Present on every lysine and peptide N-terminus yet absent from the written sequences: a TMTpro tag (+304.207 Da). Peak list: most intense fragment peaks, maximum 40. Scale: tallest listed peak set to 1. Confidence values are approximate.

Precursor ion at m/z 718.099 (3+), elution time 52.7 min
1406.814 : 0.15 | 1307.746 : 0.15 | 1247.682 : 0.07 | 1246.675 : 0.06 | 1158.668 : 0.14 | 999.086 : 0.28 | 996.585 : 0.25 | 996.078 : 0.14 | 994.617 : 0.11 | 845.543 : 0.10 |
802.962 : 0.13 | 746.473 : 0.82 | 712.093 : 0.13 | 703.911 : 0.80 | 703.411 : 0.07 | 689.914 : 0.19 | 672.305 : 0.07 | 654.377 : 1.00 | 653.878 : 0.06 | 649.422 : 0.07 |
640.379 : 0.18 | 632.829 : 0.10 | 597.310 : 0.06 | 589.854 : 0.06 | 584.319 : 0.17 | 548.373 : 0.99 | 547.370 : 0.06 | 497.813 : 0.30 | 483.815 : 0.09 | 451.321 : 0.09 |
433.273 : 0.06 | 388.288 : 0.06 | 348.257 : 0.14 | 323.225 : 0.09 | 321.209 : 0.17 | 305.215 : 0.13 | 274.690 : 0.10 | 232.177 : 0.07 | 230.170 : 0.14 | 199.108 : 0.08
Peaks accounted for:
m/z 199.11: PT internal
m/z 274.69: y2++
m/z 305.22: cleaved tag
m/z 433.27: b1+
m/z 451.32: y1+
m/z 497.81: b3++
m/z 548.37: y2+
m/z 589.85: b5++
m/z 649.42: y3+
m/z 654.38: b6++
m/z 703.91: b7++
m/z 712.09: precursor-H2O+++
m/z 746.47: y4+
m/z 802.96: b9++
m/z 845.54: y5+
m/z 994.62: b3+
m/z 1158.67: y8+
m/z 1307.75: b6+
m/z 1406.81: b7+
Putative peptide: QKEPSEVPTPK
Confidence in the match: 99%
Not ruled out: -
Mods: only the fixed ones | Cleavages seen: 8 of 10 | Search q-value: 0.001 | Source protein: High mobility group protein HMG-I/HMG-Y (HMGA1, P17096) | Residues: 45-55 | Observed mass: 2151.275 Da | Order taken from the database: K2-E3, P4-S5

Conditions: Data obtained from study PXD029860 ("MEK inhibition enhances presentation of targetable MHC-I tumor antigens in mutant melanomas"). The sample comes from Homo sapiens. The study asks how MEK inhibition changes the repertoire of MHC-I-presented peptides in NRAS or BRAF mutant melanoma cell lines. Quantitative immunopeptidomics, with ubiquitination and protein expression profiling, compared MEK inhibitor-treated cells with controls to find upregulated tumor antigens that can then be targeted with pMHC-specific T cell engagers and antibody drug conjugates. Recorded for this sample: strain: SK-MEL-2; material: melanoma cells. The digestion used trypsin. MS/MS on Orbitrap Exploris 480, fragmentation by HCD.